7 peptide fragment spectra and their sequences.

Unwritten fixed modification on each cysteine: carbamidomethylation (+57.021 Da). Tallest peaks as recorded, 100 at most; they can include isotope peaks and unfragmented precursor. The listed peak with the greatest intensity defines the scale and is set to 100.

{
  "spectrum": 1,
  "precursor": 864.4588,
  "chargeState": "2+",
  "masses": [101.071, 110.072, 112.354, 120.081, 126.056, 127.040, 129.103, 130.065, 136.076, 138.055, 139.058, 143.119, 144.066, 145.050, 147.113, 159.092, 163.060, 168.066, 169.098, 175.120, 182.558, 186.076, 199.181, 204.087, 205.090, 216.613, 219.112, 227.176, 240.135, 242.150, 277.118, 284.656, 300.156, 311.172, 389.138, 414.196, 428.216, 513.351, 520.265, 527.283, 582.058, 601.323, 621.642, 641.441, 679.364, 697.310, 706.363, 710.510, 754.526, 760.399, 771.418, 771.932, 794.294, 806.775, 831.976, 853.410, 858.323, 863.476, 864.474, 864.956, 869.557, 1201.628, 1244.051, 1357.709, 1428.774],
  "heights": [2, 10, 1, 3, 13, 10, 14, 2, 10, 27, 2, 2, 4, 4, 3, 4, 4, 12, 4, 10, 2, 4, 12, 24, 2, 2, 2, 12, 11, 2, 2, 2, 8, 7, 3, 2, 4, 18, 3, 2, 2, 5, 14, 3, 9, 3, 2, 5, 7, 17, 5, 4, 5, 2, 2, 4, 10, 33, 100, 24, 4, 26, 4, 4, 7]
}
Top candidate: ADLAGVGCDDIKPLRK - 99%
Chemical formula: C73H126N22O24S; Protein match: Uncharacterized protein (Tb03.48K5.60, Q582S6)
Peak identities: 1201.628: y10, 513.351: y4, 129.103: y1-H2O, 679.364: y12^2, 300.156: b3, 1428.774: y13, 754.526: y6, 771.418: y14^2, 601.323: y10^2, 1357.709: y12, 428.216: b5, 869.557: y7, 641.441: y5, 147.113: y1, 242.150: internal LAG, 527.283: b6, 706.363: y13-NH3^2

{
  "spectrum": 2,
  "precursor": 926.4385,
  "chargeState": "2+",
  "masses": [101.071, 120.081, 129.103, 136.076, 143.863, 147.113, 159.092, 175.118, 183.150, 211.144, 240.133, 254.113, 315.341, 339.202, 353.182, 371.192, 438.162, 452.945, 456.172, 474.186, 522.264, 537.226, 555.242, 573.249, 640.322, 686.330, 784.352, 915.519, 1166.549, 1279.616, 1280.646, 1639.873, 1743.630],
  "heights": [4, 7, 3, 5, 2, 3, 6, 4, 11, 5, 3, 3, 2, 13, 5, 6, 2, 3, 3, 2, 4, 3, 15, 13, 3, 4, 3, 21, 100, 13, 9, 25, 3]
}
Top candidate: SDPSSVIPIGDFDFAER - 90%
Chemical formula: C82H122N20O29; Protein match: Dynein heavy chain, putative (Tb11.01.0390, Q384K3)
Peak identities: 1166.549: y10, 555.242: b6-H2O, 573.249: b6, 1279.616: y11, 183.150: internal IP-CO, 120.081: immonium F, 371.192: internal PSSV, 211.144: internal IP, 686.330: b7, 522.264: y4, 175.118: y1, 784.352: y6, 640.322: y11^2, 456.172: b5-H2O, 474.186: b5

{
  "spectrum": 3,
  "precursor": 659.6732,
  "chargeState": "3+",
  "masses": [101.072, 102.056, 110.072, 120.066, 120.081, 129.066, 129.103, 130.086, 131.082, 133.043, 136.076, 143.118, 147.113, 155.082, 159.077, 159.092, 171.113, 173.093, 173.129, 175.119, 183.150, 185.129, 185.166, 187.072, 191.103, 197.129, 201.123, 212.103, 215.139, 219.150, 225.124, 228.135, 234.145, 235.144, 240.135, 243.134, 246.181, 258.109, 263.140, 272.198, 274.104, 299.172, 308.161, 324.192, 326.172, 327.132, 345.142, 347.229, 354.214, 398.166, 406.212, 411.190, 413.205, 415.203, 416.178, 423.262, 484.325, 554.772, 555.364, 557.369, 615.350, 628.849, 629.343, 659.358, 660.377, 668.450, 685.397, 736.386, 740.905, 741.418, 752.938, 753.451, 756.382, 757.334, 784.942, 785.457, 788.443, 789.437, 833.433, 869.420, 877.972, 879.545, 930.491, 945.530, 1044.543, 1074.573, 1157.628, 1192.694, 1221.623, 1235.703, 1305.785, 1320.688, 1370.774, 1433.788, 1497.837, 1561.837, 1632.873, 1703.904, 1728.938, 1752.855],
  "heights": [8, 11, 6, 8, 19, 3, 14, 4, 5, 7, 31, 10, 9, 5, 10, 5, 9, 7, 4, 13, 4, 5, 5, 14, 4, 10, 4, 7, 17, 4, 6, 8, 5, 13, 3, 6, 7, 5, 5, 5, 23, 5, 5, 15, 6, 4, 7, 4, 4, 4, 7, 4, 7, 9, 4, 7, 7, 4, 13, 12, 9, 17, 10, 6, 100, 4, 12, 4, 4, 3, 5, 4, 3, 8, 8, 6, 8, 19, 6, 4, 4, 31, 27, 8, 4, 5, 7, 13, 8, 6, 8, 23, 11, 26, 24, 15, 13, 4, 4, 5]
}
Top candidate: TGDAAQIVIGAGINM(+15.99)AM(+15.99)RR - 99%
Chemical formula: C80H141N27O27S2; Protein match: Bifunctional ligase/repressor BirA (birA, P06709)
Peak identities: 1433.788: y13, 1497.837: y14-CH4SO, 1320.688: y12, 274.104: b3, 1561.837: y14, 175.119: y1, 1632.873: y15, 159.077: b2, 101.072: immonium Q, 1221.623: y11, 1157.628: y11-CH4SO, 345.142: b4, 131.082: a2, 398.166: b5-H2O, 1703.904: y16, 554.772: y10^2, 416.178: b5, 1044.543: y10-CH4SO, 327.132: b4-H2O

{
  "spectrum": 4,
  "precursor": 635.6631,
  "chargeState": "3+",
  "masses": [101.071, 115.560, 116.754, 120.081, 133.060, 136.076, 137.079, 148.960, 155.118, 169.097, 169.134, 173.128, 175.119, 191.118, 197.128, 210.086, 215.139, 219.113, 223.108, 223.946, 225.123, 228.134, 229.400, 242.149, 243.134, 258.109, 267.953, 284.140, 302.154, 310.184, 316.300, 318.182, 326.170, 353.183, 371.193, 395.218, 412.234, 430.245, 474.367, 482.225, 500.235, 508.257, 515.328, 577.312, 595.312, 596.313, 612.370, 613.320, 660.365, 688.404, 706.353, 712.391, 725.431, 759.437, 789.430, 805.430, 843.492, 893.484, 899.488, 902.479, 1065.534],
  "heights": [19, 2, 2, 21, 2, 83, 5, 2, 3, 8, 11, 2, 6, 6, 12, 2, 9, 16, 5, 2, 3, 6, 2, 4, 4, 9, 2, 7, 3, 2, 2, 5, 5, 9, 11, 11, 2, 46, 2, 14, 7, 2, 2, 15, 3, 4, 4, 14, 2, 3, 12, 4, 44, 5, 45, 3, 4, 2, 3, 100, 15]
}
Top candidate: ELQELVQYPVEFPWK - 99%
Chemical formula: C92H133N19O25; Protein match: Valosin-containing protein homolog (Tb10.70.1190, Q38B27)
Peak identities: 902.479: y7, 136.076: immonium Y, 430.245: y3, 120.081: immonium F, 101.071: immonium Q, 577.312: y4, 1065.534: y8, 613.320: b5, 482.225: b4-H2O, 706.353: y5, 197.128: internal PV, 169.134: internal PV-CO, 371.193: b3, 215.139: a2, 258.109: internal QE, 353.183: b3-H2O, 500.235: b4, 284.140: internal PW, 228.134: internal VQ, 326.170: internal PVE, 137.079: immonium Y 13C, 712.391: b6, 243.134: b2, 242.149: internal LQ, 805.430: y6, 225.123: b2-H2O, 595.312: b5-H2O, 412.234: y3-H2O

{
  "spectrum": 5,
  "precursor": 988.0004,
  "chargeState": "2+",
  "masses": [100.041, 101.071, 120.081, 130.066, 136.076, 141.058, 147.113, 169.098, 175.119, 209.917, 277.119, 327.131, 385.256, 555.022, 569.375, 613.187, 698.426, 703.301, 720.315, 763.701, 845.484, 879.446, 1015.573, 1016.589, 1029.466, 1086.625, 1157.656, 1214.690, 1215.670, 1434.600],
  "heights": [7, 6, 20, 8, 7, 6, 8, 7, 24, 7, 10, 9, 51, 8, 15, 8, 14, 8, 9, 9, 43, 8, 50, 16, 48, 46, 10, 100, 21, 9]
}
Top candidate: FESPDNAGAAAVFEALPLR - 99%
Chemical formula: C89H135N23O28; Protein match: Mitochondrial processing peptidase alpha subunit, putative (28H13.405, Q586V8)
Peak identities: 1214.690: y12, 385.256: y3, 1015.573: y9, 1086.625: y10, 845.484: y7, 175.119: y1, 120.081: immonium F, 569.375: y5, 698.426: y6, 1157.656: y11, 277.119: b2, 327.131: internal PDN

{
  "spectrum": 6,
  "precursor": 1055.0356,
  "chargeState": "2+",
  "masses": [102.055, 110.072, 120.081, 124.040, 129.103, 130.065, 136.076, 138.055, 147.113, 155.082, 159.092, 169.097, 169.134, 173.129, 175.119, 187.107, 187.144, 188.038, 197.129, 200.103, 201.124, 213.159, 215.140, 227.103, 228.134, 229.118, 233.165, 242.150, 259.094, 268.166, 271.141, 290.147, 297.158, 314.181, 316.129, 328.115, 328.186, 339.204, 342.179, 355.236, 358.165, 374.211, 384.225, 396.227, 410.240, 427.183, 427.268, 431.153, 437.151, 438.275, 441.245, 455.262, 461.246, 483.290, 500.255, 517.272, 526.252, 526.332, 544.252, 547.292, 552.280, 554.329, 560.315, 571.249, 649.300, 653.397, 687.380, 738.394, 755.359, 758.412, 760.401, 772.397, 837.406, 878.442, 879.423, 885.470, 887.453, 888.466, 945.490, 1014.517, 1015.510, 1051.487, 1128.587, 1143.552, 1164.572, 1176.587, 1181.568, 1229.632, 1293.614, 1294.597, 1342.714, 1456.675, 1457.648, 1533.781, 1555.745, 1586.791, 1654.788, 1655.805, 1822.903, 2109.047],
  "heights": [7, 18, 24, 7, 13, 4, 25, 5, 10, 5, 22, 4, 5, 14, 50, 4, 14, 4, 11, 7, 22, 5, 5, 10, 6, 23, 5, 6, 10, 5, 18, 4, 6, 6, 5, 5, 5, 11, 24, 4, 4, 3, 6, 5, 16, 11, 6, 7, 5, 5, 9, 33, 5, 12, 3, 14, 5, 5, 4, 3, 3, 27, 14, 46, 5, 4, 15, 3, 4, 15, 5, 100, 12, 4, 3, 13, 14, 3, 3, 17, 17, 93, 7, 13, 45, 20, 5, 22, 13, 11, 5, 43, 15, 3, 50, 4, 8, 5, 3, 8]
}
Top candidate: GAAAALVVYEIPSWETFER - 99%
Chemical formula: C98H145N23O29; Protein match: Small GTPase, putative (Tb11.02.2160, Q385W0)
Peak identities: 1051.487: y8, 175.119: y1, 1555.745: y12, 1164.572: y9, 1456.675: y11, 455.262: b6, 554.329: b7, 136.076: immonium Y, 342.179: b5, 120.081: immonium F, 159.092: immonium W, 271.141: b4, 1293.614: y10, 200.103: b3, 102.055: immonium E, 427.268: a6, 314.181: a5, 653.397: b8, 355.236: internal AALV, 552.280: y4

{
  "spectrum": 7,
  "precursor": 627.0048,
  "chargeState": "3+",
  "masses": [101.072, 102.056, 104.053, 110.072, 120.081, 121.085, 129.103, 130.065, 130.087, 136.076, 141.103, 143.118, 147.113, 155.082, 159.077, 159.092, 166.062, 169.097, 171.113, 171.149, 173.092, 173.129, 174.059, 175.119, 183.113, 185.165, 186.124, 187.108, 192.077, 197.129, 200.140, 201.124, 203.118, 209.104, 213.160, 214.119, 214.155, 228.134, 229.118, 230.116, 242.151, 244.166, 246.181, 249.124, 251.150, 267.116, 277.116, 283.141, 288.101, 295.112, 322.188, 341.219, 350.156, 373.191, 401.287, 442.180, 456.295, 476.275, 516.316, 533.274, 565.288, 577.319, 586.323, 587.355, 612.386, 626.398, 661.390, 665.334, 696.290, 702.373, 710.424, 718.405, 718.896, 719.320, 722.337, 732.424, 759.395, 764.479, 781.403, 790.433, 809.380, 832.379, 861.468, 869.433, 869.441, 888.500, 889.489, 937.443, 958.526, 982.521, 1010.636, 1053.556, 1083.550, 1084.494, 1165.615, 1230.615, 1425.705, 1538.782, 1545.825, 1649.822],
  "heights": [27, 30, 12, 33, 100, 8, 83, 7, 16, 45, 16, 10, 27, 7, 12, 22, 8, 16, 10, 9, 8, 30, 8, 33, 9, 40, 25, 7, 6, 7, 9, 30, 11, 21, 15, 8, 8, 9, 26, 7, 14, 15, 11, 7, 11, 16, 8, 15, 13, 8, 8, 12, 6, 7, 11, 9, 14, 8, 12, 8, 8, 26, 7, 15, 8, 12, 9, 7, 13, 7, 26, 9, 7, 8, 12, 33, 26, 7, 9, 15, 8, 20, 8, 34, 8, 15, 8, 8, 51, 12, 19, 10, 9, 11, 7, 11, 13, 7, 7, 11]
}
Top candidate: VLQIMENYGVASADIKK - 99%
Chemical formula: C83H139N21O26S; Protein match: DNA repair protein RAD51 homolog (Tb11.01.0360, Q384K0)
Peak identities: 129.103: y1-H2O, 136.076: immonium Y, 185.165: a2, 732.424: y7, 102.056: immonium E, 101.072: immonium Q, 147.113: y1, 130.087: y1-NH3, 213.160: b2, 1425.705: y13, 104.053: immonium M, 341.219: b3, 1649.822: y15-NH3, 661.390: y6, 322.188: y6-H2O^2, 1538.782: y14, 1165.615: y11

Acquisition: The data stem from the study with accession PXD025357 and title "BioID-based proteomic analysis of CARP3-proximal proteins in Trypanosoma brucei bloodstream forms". The sample was prepared from Trypanosoma brucei. Peptides were produced with trypsin as the protease. Measured on Q Exactive. Note that fragments of known charge are reported as if singly charged.